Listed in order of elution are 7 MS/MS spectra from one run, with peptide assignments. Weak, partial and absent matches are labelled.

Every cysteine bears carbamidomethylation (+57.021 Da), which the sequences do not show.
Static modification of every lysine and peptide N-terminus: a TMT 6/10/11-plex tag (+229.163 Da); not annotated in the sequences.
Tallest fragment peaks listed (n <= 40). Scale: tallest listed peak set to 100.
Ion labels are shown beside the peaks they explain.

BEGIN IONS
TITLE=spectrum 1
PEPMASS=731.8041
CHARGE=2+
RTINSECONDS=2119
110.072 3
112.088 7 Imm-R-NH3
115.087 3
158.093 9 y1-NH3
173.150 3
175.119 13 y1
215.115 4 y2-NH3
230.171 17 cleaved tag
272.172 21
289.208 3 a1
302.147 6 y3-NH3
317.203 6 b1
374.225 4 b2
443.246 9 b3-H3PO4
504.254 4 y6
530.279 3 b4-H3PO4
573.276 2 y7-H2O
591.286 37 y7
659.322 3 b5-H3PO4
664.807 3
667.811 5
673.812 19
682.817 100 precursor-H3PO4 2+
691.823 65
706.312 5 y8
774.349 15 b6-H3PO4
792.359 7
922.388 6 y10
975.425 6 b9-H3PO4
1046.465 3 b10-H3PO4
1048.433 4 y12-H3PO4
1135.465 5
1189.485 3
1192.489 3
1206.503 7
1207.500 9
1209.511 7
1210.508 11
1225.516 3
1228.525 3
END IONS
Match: SGS[+79.9663]SEDSGGASGR
Probability correct: 98%
Intensity explained: 60%
Protein: Striated muscle-specific serine/threonine-protein kinase (Speg, Q62407)
Protein's organism: Mus musculus

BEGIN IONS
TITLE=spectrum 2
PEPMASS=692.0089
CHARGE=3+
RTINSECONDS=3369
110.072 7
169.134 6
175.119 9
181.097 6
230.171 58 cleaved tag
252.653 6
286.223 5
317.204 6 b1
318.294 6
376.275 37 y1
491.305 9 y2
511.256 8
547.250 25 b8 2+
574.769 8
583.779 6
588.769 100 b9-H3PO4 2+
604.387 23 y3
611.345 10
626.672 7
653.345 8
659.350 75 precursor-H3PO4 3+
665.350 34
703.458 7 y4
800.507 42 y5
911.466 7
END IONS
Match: SNCSSRGDT[+79.9663]PVLDK
Probability correct: 98%
Intensity explained: 74%

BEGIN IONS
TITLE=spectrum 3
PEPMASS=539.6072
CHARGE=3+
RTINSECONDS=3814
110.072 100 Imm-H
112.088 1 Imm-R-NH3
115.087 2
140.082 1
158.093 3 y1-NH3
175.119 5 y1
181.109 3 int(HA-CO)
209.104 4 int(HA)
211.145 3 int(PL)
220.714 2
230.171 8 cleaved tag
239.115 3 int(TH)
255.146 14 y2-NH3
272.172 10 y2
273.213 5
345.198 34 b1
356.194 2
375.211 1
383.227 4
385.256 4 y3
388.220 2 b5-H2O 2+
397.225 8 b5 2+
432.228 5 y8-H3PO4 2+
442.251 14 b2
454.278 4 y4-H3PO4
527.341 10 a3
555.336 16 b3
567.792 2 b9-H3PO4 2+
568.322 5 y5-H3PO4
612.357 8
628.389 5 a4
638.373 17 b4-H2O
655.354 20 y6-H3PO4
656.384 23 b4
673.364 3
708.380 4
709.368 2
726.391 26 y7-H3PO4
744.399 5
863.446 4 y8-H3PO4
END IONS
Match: DPLTHASNS[+79.9663]LPR
Probability correct: 95%
Intensity explained: 90%
Protein: Spastin (Spast, Q9QYY8)
Protein's organism: Mus musculus

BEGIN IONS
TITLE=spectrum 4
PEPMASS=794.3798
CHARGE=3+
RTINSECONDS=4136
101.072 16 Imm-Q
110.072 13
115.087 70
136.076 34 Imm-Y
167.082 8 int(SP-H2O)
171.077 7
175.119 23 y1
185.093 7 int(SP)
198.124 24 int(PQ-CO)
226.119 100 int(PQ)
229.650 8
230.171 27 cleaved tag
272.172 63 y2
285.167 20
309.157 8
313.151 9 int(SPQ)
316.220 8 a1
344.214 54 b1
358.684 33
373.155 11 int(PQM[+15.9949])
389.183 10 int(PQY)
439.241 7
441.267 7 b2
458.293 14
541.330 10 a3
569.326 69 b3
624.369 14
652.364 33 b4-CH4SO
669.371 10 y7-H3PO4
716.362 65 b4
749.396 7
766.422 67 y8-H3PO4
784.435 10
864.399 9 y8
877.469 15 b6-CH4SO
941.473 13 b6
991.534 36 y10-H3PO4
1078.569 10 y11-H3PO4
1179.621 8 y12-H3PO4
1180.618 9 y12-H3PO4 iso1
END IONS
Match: NPQM[+15.9949]PQYTSPQPGSALS[+79.9663]PR
Probability correct: 90%
Also possible: NPQM[+15.9949]PQYTSPQPGS[+79.9663]ALSPR - 5%
These differ only in where the modification sits.
Intensity explained: 78%
Protein: AT-rich interactive domain-containing protein 1A (Arid1a, A2BH40)
Protein's organism: Mus musculus

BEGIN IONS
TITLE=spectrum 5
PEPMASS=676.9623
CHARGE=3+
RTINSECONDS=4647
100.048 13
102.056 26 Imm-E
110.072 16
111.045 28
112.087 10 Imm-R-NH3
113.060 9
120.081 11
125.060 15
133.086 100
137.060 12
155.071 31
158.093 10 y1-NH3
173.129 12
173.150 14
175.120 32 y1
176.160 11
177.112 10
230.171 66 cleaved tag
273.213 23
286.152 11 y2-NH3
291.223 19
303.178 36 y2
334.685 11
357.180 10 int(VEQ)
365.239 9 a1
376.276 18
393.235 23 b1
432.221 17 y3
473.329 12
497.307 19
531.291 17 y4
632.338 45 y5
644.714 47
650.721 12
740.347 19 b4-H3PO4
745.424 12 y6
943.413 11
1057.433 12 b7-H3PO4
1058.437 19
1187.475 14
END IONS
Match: YYS[+79.9663]DSDDELTVEQR
Probability correct: 80%
Also possible: YYSDS[+79.9663]DDELTVEQR - 20%
These differ only in where the modification sits.
Protein: Biorientation of chromosomes in cell division protein 1-like 1 (Bod1l, E9Q6J5)
Protein's organism: Mus musculus

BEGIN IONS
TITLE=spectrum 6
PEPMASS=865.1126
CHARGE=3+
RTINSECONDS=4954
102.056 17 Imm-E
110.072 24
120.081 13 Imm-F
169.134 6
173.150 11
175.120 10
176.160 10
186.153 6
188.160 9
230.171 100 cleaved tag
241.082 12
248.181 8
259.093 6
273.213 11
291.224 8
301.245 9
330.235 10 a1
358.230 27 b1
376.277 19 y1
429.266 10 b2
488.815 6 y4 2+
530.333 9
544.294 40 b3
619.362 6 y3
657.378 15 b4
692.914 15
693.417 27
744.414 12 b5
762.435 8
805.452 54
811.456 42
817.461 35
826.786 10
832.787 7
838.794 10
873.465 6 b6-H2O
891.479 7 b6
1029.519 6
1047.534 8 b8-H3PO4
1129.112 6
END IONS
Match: QADLSFSS[+79.9663]PVEM[+15.9949]KNEK
Probability correct: 80%
Also possible: QADLSFS[+79.9663]SPVEM[+15.9949]KNEK - 20%
These differ only in where the modification sits.
Protein: Heterogeneous nuclear ribonucleoproteins C1/C2 (Hnrnpc, Q9Z204)
Protein's organism: Mus musculus

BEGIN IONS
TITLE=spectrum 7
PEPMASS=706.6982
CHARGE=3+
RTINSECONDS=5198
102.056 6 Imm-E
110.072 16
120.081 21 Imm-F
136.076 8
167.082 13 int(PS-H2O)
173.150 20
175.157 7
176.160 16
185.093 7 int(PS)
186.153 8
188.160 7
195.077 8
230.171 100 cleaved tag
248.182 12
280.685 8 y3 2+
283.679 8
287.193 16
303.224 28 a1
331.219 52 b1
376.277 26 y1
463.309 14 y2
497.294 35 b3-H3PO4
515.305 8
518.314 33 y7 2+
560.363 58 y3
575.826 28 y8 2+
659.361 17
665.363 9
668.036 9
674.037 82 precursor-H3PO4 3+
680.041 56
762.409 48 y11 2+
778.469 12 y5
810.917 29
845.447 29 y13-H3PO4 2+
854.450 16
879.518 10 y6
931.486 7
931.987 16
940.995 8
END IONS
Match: TPS[+79.9663]PFEDRTAFPSK
Probability correct: 99%
Intensity explained: 67%
Protein: Leucine-rich repeat-containing protein 7 (Lrrc7, Q80TE7)
Protein's organism: Mus musculus

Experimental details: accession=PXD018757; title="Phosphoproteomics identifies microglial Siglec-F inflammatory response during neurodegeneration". Sample organism: Mus musculus. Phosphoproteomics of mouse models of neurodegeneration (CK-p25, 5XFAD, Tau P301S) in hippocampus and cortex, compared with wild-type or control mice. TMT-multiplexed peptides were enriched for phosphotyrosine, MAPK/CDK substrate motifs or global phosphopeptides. Conditions of this sample: method: TMT labelled, phosphopeptide enrichment, LC-MS/MS. Digestion was done with trypsin. Dissociation method: HCD.